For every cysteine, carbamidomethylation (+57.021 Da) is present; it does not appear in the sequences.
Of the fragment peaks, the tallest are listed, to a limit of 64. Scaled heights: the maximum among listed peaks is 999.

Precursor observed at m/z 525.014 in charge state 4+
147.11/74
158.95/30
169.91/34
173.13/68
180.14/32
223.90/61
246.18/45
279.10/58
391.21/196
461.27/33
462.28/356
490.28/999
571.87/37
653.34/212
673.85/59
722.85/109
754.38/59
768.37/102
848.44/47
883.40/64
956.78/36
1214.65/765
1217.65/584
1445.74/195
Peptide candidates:
1. RFSVYDDPVRASQDSQVK | 90%
Share of listed intensity explained: 71%; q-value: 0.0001; Protein match: UDP-N-acetyl-D-mannosamine dehydrogenase (NVIE_027330, A0A060HPE7); Protein positions: 84-101
Peak annotations: 147.11 is y1+ +K | 246.18 is y2+ +V | 461.27 is y4+ +SQ | 1214.65 is y11+ | 722.85 is y13++ +DD | 391.21 is b3+ +RFS | 490.28 is b4+ +V | 653.34 is b5+ +Y | 768.37 is b6+ +D | 883.40 is b7+ +D | 462.28 is a4+ | 279.10 is int YD

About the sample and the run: Organism of origin: Nitrososphaera viennensis EN76. Recorded for this sample: strain: EN76; material: cells; treatment: copper limitation (TETA chelator); time: 13 days; extract: TRIzol protein extract. The digestion used trypsin. Acquisition was done on Q Exactive Plus. Fragments with a clear isotope pattern were recalculated as singly charged ions.